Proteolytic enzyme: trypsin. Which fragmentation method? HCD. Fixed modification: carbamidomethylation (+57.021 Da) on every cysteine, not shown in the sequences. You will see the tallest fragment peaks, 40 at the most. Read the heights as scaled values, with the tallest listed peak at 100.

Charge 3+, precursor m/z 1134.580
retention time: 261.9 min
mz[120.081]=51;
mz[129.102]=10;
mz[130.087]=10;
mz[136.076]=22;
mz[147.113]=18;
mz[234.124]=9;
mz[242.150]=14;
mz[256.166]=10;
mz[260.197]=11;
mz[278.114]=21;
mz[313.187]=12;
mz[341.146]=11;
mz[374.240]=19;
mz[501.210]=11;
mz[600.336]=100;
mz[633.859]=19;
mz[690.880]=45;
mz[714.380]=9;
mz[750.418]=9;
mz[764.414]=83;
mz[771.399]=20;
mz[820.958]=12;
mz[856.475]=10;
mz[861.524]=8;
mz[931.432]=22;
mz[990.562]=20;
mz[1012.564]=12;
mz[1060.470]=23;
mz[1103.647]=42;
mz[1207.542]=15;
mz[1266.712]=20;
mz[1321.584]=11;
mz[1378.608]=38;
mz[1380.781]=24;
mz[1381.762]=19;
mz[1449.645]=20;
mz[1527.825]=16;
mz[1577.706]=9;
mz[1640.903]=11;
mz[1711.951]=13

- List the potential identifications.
  AALLELLHELYNFLAIQAGNFECGNPENLK (high, 99%)

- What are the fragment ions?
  {"Imm-F": 120.081, "y1-H2O": 129.102, "y1-NH3": 130.087, "Imm-Y": 136.076, "y1": 147.113, "internal IQ": 242.150, "b3": 256.166, "y2": 260.197, "internal YN": 278.114, "internal AIQ": 313.187, "internal NPE": 341.146, "y3": 374.240, "y5": 600.336, "b11^2": 633.859, "b12^2": 690.880, "y6": 714.380, "b13^2": 764.414, "y7": 771.399, "b14^2": 820.958, "b15^2": 856.475, "b8": 861.524, "y8": 931.432, "b9": 990.562, "b18^2": 1012.564, "y9": 1060.470, "b10": 1103.647, "y10": 1207.542, "b11": 1266.712, "y11": 1321.584, "y12": 1378.608, "y13": 1449.645, "b13": 1527.825, "y14": 1577.706, "b14": 1640.903, "b15": 1711.951}

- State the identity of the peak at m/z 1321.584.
  Peak m/z 1321.584 -> y11: the last 11 residues (NFECGNPENLK), charge 1+.